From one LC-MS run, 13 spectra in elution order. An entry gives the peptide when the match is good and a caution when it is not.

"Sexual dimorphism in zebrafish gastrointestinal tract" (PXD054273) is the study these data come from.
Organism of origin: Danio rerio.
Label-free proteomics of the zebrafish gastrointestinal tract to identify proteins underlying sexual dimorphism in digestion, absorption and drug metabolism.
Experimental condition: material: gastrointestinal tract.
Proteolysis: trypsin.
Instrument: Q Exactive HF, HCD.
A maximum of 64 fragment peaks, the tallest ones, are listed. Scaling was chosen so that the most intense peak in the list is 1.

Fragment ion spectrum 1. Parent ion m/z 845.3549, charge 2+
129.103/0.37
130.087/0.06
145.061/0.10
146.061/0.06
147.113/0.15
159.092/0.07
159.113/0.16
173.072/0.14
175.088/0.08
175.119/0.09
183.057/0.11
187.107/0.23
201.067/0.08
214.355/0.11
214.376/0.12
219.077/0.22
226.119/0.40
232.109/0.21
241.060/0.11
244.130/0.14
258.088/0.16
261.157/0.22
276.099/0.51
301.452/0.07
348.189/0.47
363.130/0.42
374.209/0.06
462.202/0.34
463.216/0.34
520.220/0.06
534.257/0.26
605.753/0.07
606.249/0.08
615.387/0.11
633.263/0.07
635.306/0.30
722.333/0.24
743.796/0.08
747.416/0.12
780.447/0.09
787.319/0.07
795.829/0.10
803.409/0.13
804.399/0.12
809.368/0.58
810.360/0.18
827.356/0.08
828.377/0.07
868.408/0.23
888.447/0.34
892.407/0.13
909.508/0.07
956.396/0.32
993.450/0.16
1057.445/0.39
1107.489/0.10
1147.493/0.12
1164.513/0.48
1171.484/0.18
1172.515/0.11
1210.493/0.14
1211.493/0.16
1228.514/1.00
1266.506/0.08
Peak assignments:
147.11	y1
261.16	y2
348.19	y3
463.22	y4
534.26	y5
635.31	y6
722.33	y7
809.37	y8
956.40	y9
1057.45	y10
1171.48	y11
1228.51	y12
795.83	y15(2+)
187.11	b2
244.13	b3
462.20	b4
633.26	b6
129.10	y1-H2O
130.09	y1-NH3
892.41	y9-CH4SO
993.45	y10-CH4SO
520.22	y10-H2O(2+)
1107.49	y11-CH4SO
1164.51	y12-CH4SO
1210.49	y12-H2O
1211.49	y12-NH3
605.75	y12-H2O(2+)
606.25	y12-NH3(2+)
743.80	y14-NH3(2+)
787.32	y15-NH3(2+)
226.12	b3-H2O
159.11	a2
145.06	internal SG
276.10	internal GW[+31.9898]
363.13	internal SGW[+31.9898]
159.09	imm. W
Interpretation: VSGW[+31.9898]GNTM[+15.9949]SSTADSNK
Chance of being right: 90%
Next best: none
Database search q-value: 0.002 | Neutral mass: 1688.695 Da

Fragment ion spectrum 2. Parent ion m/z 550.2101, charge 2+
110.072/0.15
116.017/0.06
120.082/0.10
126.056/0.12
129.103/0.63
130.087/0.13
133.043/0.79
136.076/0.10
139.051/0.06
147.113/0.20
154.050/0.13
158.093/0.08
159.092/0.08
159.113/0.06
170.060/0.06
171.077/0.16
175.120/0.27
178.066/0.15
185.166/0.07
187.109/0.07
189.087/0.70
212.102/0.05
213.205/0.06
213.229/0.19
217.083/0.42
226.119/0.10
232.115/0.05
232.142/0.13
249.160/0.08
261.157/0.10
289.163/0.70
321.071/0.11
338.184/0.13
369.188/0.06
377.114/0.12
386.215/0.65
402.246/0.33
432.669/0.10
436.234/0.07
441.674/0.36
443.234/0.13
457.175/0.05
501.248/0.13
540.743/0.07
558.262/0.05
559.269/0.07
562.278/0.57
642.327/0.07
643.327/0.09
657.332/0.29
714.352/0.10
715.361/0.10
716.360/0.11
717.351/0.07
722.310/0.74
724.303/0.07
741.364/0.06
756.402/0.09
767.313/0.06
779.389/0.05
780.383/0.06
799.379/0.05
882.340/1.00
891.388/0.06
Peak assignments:
175.12	y1
232.14	y2
289.16	y3
402.25	y4
562.28	y5
722.31	y6
882.34	y7
441.67	y7(2+)
217.08	b2
377.11	b3
158.09	y1-NH3
189.09	a2
321.07	internal C[+57.0215]C[+57.0215]
133.04	imm. C(cam)
Interpretation: SEC[+57.0215]C[+57.0215]C[+57.0215]LGGR isolated at M+1
Chance of being right: 99%
Next best: none
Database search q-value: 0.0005 | Neutral mass: 1098.406 Da (M+1 peak)

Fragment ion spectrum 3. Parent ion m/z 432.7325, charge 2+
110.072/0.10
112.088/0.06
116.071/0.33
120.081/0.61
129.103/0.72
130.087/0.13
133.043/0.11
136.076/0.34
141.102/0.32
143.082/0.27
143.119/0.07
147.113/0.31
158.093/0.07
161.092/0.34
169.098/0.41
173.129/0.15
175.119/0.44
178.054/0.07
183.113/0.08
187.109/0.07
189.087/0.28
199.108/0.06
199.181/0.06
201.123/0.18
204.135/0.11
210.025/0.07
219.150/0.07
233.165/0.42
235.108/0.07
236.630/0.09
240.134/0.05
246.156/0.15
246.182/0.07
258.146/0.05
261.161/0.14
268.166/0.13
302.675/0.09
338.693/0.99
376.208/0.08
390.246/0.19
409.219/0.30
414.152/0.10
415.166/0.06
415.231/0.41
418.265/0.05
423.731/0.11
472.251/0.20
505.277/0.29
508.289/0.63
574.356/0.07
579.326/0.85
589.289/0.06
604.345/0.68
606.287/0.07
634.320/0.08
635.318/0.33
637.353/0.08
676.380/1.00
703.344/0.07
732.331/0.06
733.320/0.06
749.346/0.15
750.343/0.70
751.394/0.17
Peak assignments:
175.12	y1
246.16	y2
409.22	y3
508.29	y4
579.33	y5
676.38	y6
338.69	y6(2+)
189.09	b2
158.09	y1-NH3
161.09	a2
258.15	a3
423.73	precursor-H2O(2+)
268.17	internal PAV
112.09	imm. R-NH3
136.08	imm. Y
Interpretation: STPAVYAR
Chance of being right: 99%
Next best: none
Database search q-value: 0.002 | Neutral mass: 863.450 Da | Specificity: one end was not made by the enzyme

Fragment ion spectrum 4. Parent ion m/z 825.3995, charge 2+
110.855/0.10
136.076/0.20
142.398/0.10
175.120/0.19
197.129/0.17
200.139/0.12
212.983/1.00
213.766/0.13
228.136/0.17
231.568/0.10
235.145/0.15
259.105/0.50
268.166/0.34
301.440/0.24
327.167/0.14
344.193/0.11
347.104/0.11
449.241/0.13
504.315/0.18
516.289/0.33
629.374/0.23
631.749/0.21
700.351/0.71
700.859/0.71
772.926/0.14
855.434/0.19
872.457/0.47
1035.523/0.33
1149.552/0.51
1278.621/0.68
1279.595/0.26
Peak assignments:
175.12	y1
516.29	y4
629.37	y5
872.46	y7
1035.52	y8
1149.55	y9
1278.62	y10
259.11	b3
855.43	y7-NH3
200.14	internal NI-CO
228.14	internal NI
136.08	imm. Y
Interpretation: SGNIENYQDINQVR
Chance of being right: 99%
Next best: none
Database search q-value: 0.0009 | Neutral mass: 1648.784 Da | Specificity: one end was not made by the enzyme

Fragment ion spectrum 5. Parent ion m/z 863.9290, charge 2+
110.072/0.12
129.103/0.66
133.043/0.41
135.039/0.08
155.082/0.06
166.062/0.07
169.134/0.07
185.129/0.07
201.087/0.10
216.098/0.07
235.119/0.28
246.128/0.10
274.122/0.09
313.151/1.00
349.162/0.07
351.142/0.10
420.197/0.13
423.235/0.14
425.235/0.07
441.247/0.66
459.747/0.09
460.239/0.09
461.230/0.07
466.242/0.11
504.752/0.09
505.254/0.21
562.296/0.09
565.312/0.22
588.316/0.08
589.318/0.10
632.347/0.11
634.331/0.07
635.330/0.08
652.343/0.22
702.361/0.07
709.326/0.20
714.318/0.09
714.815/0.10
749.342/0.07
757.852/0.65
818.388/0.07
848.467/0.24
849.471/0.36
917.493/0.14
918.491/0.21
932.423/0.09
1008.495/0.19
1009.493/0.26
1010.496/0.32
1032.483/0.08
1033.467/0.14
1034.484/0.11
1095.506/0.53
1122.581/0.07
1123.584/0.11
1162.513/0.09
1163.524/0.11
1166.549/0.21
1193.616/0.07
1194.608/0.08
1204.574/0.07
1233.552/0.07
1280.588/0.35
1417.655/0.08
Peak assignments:
1095.51	y9
1166.55	y10
1280.59	y11
1417.66	y12
709.33	y12(2+)
757.85	y13(2+)
632.35	b6
749.34	y13-NH3(2+)
1034.48	b9-H2O
349.16	internal PHN
420.20	internal PHNA
110.07	imm. H
133.04	imm. C(cam)
Interpretation: VLPHNAPC[+57.0215]YVTGWGR
Chance of being right: 85%
Next best: none
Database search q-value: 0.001 | Neutral mass: 1725.843 Da | Specificity: one end was not made by the enzyme

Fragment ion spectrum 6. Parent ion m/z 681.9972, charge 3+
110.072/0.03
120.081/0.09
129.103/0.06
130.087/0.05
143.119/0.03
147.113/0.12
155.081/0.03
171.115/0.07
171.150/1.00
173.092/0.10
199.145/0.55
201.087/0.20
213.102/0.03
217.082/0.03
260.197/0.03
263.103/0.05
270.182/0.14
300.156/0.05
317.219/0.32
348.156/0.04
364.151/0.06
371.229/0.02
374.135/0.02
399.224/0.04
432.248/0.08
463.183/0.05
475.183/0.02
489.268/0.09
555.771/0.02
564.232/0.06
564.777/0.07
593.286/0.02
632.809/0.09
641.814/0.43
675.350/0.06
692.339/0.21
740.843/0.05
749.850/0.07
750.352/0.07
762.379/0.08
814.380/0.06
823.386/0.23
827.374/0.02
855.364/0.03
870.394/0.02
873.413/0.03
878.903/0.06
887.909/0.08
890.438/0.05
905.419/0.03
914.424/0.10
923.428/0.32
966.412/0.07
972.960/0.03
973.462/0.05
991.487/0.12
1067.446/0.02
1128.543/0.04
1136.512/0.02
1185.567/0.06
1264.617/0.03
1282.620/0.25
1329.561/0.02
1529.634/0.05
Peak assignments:
147.11	y1
260.20	y2
317.22	y3
432.25	y4
489.27	y5
675.35	y6
890.44	y8
991.49	y9
1128.54	y10
564.78	y10(2+)
1185.57	y11
593.29	y11(2+)
692.34	y13(2+)
749.85	y14(2+)
823.39	y15(2+)
887.91	y16(2+)
923.43	y17(2+)
972.96	y18(2+)
199.15	b2
270.18	b3
399.22	b4
1282.62	b12
641.81	b12(2+)
129.10	y1-H2O
130.09	y1-NH3
873.41	y8-NH3
555.77	y10-H2O(2+)
740.84	y14-H2O(2+)
814.38	y15-H2O(2+)
878.90	y16-H2O(2+)
914.42	y17-H2O(2+)
632.81	b12-H2O(2+)
171.15	a2
371.23	a4
143.12	internal VA-CO
155.08	internal PG
171.12	internal VA
173.09	internal AE-CO
201.09	internal AE
217.08	internal DT
263.10	internal FD
300.16	internal VAE
348.16	internal AEF
364.15	internal FDT
463.18	internal AEFD
110.07	imm. H
120.08	imm. F
750.35	y14(2+) iso1
973.46	y18(2+) iso1
Interpretation: VVAEFDTPGHTQSWGN[+0.9840]GIK
Chance of being right: 99%
Next best: none
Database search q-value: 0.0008 | Neutral mass: 2042.970 Da

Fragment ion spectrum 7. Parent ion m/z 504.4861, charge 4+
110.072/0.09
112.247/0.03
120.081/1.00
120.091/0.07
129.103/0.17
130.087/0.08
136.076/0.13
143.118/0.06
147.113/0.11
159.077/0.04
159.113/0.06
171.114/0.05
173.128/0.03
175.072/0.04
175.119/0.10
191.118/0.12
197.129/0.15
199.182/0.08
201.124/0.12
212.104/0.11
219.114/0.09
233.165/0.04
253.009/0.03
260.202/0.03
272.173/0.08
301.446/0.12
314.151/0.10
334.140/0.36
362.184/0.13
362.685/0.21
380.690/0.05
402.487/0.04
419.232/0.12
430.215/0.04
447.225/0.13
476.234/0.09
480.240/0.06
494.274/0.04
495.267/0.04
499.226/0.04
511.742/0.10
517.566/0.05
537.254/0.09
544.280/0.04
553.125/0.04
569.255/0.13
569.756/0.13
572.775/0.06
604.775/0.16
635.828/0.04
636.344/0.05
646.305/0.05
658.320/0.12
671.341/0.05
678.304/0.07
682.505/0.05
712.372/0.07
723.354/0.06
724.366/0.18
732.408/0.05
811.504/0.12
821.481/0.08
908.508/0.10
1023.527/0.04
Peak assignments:
147.11	y1
712.37	y6
430.22	y7(2+)
511.74	y8(2+)
569.26	y9(2+)
604.78	y10(2+)
678.30	y11(2+)
219.11	b2
334.14	b3
447.23	b4
544.28	b5
658.32	b6
129.10	y1-H2O
130.09	y1-NH3
537.25	y9-CH4SO(2+)
572.78	y10-CH4SO(2+)
646.31	y11-CH4SO(2+)
191.12	a2
419.23	a4
212.10	internal PN
110.07	imm. H
120.08	imm. F
136.08	imm. Y
569.76	y9(2+) iso1
Interpretation: FADLPNFADYM[+15.9949]HDKGQK isolated at M+2
Chance of being right: 99%
Next best: none
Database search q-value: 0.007 | Neutral mass: 2013.915 Da (M+2 peak)

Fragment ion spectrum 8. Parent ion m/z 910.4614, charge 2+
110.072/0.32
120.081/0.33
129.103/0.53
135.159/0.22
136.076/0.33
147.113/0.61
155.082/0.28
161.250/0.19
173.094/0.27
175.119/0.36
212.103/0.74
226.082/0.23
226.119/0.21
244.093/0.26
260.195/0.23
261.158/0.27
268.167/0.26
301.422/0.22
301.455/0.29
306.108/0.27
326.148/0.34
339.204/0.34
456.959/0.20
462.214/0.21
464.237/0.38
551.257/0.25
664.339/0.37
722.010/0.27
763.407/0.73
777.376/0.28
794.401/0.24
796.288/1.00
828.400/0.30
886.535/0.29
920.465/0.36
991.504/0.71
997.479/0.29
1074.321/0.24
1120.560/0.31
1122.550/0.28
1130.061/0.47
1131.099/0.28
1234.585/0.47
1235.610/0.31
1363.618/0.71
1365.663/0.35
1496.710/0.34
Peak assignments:
147.11	y1
260.20	y2
920.47	y7
991.50	y8
1120.56	y9
1234.59	y10
1363.62	y11
828.40	b8
129.10	y1-H2O
268.17	b3-H2O
339.20	b4-H2O
Interpretation: IATAVENEAC[+57.0215]NC[+57.0215]LLLK isolated at M+1
Chance of being right: 90%
Next best: none
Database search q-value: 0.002 | Neutral mass: 1818.908 Da (M+1 peak)

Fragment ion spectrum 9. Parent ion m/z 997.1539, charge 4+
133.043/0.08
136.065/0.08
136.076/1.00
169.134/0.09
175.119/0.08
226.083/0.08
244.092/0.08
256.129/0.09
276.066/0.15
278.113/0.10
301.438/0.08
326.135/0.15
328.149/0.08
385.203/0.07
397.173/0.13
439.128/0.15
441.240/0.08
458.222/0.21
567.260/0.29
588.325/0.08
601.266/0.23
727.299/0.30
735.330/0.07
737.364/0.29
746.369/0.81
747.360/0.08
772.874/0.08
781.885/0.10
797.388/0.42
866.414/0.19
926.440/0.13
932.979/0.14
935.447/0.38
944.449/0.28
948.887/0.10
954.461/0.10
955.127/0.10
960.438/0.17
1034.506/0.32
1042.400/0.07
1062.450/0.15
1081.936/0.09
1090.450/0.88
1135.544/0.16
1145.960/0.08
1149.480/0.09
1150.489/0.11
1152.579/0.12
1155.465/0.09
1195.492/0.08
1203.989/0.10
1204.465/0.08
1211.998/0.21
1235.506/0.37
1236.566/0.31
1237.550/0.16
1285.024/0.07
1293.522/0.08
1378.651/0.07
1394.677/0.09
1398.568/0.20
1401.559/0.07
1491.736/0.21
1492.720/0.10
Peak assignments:
567.26	y4
1062.45	y8
1149.48	y9
948.89	y14(2+)
1090.45	y17(2+)
727.30	y17(3+)
1212.00	y19(2+)
1293.52	y20(2+)
328.15	b3
441.24	b4
601.27	b5
797.39	b7
960.44	b8
1235.51	b10
1398.57	b11
1081.94	y17-NH3(2+)
1145.96	y18-H2O(2+)
1285.02	y20-NH3(2+)
226.08	internal NE-H2O
244.09	internal NE
276.07	internal C[+57.0215]D
278.11	internal YN
439.13	internal YC[+57.0215]D
133.04	imm. C(cam)
136.08	imm. Y
1150.49	y9 iso1
Interpretation: TPEIC[+57.0215]PVYC[+57.0215]DYYNEPGEC[+57.0215]TWHYSPC[+57.0215]HTPC[+57.0215]YK isolated at M+2
Chance of being right: 90%
Next best: none
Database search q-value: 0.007 | Neutral mass: 3984.586 Da (M+2 peak)

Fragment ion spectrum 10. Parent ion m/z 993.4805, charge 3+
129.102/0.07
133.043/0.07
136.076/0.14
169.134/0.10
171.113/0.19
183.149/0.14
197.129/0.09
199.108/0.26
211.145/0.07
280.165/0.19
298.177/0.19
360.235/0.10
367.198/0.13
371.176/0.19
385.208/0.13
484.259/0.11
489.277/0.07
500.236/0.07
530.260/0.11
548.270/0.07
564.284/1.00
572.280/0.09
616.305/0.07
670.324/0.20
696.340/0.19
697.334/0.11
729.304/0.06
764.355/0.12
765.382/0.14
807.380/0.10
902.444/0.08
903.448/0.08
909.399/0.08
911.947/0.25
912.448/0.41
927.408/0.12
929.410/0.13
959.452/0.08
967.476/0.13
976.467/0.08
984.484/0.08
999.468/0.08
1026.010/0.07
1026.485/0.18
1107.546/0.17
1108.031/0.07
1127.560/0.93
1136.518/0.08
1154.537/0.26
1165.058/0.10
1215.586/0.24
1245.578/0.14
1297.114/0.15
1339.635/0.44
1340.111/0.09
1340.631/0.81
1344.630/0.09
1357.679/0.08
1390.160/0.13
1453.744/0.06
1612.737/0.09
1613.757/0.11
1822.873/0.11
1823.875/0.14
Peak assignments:
360.24	y3
489.28	y4
765.38	y6
902.44	y7
1127.56	y10
564.28	y10(2+)
1339.64	y12
670.32	y12(2+)
1612.74	y14
1822.87	y16
911.95	y16(2+)
976.47	y17(2+)
1026.01	y18(2+)
1107.55	y19(2+)
1165.06	y20(2+)
1215.59	y21(2+)
1297.11	y22(2+)
1340.63	y23(2+)
1390.16	y24(2+)
959.45	y25(3+)
199.11	b2
298.18	b3
385.21	b4
548.27	b5
764.36	b7
927.41	b8
1026.49	b9
129.10	y1-H2O
903.45	y16-NH3(2+)
967.48	y17-H2O(2+)
280.17	b3-H2O
367.20	b4-H2O
530.26	b5-H2O
909.40	b8-H2O
171.11	a2
169.13	internal PV-CO
183.15	internal PI-CO
197.13	internal PV
211.15	internal PI
371.18	internal PIC[+57.0215]
484.26	internal PIC[+57.0215]L
696.34	internal PIC[+57.0215]LPD
133.04	imm. C(cam)
136.08	imm. Y
912.45	y16(2+) iso1
1823.88	y16 iso1
Interpretation: TPVSYTDYVQ[+0.9840]PIC[+57.0215]LPDPGAHFEEGRK isolated at M+1
Chance of being right: 90%
Next best: none
Neutral mass: 2977.420 Da (M+1 peak)

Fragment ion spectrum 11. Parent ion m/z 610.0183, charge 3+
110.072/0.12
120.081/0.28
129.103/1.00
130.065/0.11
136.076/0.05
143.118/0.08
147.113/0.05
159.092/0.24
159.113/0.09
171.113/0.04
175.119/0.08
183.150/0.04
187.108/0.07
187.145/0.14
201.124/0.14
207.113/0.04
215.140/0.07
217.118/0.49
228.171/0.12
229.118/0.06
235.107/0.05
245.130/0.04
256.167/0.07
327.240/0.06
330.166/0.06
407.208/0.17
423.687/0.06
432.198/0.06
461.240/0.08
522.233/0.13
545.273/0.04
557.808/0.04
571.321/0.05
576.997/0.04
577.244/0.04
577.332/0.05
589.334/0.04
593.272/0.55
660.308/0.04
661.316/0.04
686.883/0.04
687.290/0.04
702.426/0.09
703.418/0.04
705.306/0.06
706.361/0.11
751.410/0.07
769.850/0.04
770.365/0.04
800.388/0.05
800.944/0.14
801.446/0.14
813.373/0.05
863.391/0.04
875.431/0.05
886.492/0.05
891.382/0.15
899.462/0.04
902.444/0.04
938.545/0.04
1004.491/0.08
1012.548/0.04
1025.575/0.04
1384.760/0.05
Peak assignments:
217.12	y2
461.24	y4
589.33	y5
702.43	y6
938.55	y8
1025.58	y9
686.88	y12(2+)
751.41	y13(2+)
800.94	y14(2+)
577.00	y15(3+)
228.17	b2
327.24	b3
571.32	y5-H2O
330.17	internal VET
110.07	imm. H
120.08	imm. F
577.33	y15(3+) iso1
801.45	y14(2+) iso1
Interpretation: VKVETVFSHVLKPFPT
Chance of being right: 99%
Next best: none
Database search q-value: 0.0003 | Neutral mass: 1827.033 Da | Specificity: one end was not made by the enzyme

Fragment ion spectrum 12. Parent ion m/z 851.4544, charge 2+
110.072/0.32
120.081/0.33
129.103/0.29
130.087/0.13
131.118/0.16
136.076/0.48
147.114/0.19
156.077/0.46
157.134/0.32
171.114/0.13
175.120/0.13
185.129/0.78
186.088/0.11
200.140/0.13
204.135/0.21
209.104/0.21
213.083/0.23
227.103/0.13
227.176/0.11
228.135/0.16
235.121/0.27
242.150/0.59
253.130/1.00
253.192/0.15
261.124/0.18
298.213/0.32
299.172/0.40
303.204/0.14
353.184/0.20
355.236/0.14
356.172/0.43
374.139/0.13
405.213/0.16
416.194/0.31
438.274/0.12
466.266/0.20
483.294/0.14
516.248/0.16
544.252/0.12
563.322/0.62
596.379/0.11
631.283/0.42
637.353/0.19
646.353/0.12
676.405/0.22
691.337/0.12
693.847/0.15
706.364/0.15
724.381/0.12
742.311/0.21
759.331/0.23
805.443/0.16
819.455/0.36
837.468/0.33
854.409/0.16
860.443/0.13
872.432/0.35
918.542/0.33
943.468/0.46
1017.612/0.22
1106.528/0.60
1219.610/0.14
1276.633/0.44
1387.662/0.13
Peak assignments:
156.08	y1
253.13	y2
416.19	y3
544.25	y4
631.28	y5
872.43	y7
943.47	y8
1106.53	y9
1219.61	y10
1276.63	y11
185.13	b2
298.21	b3
483.29	b5
596.38	b6
235.12	y2-H2O
742.31	y6-NH3
854.41	y7-H2O
1387.66	y12-NH3
693.85	y12-H2O(2+)
466.27	b5-NH3
157.13	a2
171.11	internal GL
186.09	internal QG
227.18	internal LL
242.15	internal LQ
261.12	internal YP
299.17	internal LQG
355.24	internal LLQ
405.21	internal GLYA
110.07	imm. H
136.08	imm. Y
Interpretation: ALLQGLYALQSQYPH
Chance of being right: 99%
Next best: none
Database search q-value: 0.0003 | Neutral mass: 1700.894 Da | Specificity: one end was not made by the enzyme

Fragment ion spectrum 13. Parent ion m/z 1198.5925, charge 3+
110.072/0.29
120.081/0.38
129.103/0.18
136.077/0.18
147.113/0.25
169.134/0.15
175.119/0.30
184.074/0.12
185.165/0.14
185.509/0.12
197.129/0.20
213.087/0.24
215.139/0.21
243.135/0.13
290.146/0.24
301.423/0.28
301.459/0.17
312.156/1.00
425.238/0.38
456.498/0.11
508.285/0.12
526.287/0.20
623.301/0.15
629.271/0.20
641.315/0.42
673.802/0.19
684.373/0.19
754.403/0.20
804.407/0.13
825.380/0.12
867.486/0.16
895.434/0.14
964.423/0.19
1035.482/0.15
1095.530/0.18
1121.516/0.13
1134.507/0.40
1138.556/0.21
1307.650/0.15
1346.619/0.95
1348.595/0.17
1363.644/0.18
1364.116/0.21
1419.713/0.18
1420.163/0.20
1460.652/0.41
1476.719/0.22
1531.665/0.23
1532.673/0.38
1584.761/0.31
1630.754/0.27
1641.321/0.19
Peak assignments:
175.12	y1
290.15	y2
629.27	y5
964.42	y8
1134.51	y10
1346.62	y12
673.80	y12(2+)
1460.65	y13
1531.67	y14
1630.75	y15
1363.64	y24(2+)
1420.16	y25(2+)
1476.72	y26(2+)
1584.76	y28(2+)
1641.32	y29(2+)
213.09	b2
312.16	b3
425.24	b4
526.29	b5
641.32	b6
754.40	b7
867.49	b8
508.29	b5-H2O
623.30	b6-H2O
169.13	internal PV-CO
197.13	internal PV
215.14	internal LT
243.14	internal LE
110.07	imm. H
120.08	imm. F
136.08	imm. Y
1532.67	y14 iso1
Interpretation: DPVLTDILN[+0.9840]SYDIFLEIVANPDGLAYTHSDDR isolated at M+1
Chance of being right: 75%
Next best: DPVLTDILNSYDIFLEIVAN[+0.9840]PDGLAYTHSDDR isolated at M+1, 10%; DPVLTDILNSYDIFLEIVANPDGLAYTHSDDR isolated at M+2, 5%
A deamidated peptide is hard to tell from a heavier isotope of the unmodified one.
Neutral mass: 3592.756 Da (M+1 peak)